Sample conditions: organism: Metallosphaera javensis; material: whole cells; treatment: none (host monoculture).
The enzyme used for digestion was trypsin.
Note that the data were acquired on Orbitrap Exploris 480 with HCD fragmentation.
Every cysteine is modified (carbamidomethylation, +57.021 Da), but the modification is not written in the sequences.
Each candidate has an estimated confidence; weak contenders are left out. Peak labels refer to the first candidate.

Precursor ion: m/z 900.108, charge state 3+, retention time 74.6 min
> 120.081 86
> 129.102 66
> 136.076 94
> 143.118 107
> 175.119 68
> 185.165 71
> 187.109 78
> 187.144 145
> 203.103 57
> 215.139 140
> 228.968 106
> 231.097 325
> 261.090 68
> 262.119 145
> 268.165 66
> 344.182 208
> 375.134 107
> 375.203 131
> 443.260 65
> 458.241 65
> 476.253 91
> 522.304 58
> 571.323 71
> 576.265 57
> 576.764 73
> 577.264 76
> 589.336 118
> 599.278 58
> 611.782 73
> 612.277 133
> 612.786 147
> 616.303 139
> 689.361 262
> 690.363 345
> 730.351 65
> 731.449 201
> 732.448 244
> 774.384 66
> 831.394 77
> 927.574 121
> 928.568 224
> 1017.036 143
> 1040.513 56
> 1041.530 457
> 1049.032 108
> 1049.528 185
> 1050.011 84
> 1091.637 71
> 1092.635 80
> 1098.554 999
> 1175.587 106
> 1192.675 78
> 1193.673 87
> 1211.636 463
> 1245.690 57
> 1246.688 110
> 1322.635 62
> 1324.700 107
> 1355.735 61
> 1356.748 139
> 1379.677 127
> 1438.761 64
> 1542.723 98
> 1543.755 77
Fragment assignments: immonium F (120.08), immonium Y (136.08), y1 (175.12), b2 (261.09), b3 (375.13), y4 (522.30), y6 (774.38), y10 (1175.59), y11 (1322.64), y12 (1379.68), y13 (1542.72)
Peptide matches:
1. MENVGIVGIGWYGFSTNVHDLSFR: 0.90
PTMs: none | Elemental formula: C123H180N32O35S | Theoretical neutral mass: 2697.3010 Da | Share of listed intensity explained: 11% | Bonds covered: 9 of 23 | Observed mass: 2697.302 Da | Order not shown by the fragments: M1-E2, V4-W11, S15-V18, H19-D20, L21-F23